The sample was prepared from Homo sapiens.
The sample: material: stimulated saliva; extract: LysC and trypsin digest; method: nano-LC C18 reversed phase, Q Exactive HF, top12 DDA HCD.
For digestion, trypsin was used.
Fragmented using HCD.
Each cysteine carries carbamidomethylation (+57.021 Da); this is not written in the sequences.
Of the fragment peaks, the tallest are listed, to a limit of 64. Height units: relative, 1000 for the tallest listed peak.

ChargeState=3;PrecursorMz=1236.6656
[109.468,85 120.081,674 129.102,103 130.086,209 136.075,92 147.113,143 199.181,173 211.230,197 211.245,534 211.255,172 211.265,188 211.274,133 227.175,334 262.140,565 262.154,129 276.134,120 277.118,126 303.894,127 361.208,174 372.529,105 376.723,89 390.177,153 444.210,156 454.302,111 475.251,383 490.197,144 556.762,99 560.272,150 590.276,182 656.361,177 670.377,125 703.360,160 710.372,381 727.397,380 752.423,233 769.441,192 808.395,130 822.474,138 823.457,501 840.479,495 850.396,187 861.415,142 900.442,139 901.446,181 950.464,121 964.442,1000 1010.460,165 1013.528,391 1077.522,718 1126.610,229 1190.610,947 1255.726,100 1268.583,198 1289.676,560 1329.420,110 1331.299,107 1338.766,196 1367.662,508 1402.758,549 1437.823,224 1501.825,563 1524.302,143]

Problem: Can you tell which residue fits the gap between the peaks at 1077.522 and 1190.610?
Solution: Subtraction gives 113.088, which matches the residue mass of leucine or isoleucine (L/I) (113.084).

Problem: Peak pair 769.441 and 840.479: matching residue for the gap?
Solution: The separation is 71.038, consistent with alanine (A) at residue mass 71.037.

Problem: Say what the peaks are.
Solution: {"147.113": "y1", "262.140": "y2", "361.208": "y3", "475.251": "y4", "590.276": "y5", "703.360": "y6", "850.396": "y7", "964.442": "y8", "1077.522": "y9", "1190.610": "y10", "1289.676": "y11", "1402.758": "y12", "1501.825": "y13", "227.175": "b2", "454.302": "b4", "670.377": "b6", "769.441": "b7", "840.479": "b8", "129.102": "y1-18", "130.086": "y1-17", "900.442": "y8-64", "1013.528": "y9-64", "1126.610": "y10-64", "1338.766": "y12-64", "1437.823": "y13-64", "752.423": "b7-17", "822.474": "b8-18", "823.457": "b8-17", "199.181": "a2", "276.134": "int FQ", "390.177": "int FQN", "444.210": "int LNTD", "490.197": "int NM[Oxidation]LD", "560.272": "int PFISD", "120.081": "Imm-F"}

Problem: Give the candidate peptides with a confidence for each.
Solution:
* ILLNTDVAPFISDFTAFQNVVLVLLNM[Oxidation]LDNVDK [high]

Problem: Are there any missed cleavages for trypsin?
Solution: None present.

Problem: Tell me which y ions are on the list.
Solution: y1, y2, y3, y4, y5, y6, y7, y8, y9, y10, y11, y12 and y13.